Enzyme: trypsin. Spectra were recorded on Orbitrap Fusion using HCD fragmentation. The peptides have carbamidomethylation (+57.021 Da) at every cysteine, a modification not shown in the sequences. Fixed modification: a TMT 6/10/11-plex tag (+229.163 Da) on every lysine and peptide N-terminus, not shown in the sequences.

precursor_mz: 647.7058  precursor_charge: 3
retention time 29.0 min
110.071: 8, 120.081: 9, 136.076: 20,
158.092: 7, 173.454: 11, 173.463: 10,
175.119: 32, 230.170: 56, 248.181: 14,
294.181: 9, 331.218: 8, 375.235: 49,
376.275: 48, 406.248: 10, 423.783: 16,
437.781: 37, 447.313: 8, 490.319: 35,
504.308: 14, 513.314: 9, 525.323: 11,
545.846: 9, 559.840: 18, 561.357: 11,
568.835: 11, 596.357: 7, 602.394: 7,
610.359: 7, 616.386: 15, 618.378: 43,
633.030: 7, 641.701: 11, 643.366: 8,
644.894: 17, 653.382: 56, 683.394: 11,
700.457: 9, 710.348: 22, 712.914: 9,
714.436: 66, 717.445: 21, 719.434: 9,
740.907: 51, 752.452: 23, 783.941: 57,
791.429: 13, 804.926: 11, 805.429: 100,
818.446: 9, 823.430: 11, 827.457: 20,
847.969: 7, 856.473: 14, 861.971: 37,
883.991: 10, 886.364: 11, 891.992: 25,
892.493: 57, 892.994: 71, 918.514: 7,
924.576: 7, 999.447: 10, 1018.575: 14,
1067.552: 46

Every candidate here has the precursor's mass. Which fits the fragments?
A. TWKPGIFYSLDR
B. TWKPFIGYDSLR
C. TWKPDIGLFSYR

The answer is TWKPFIGYDSLR, option B.

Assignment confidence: confident
Peak annotations:
120.081,immonium F
136.076,immonium Y
158.092,y1-NH3
175.119,y1
230.170,whole tag
331.218,b1
375.235,y3
437.781,b3++
559.840,b5++
616.386,b6++
641.701,p-H2O+++
644.894,b7++
710.348,y6
712.914,y10++
783.941,b9++
818.446,b10-H2O++
823.430,y7
827.457,b10++
883.991,b11++
1067.552,y9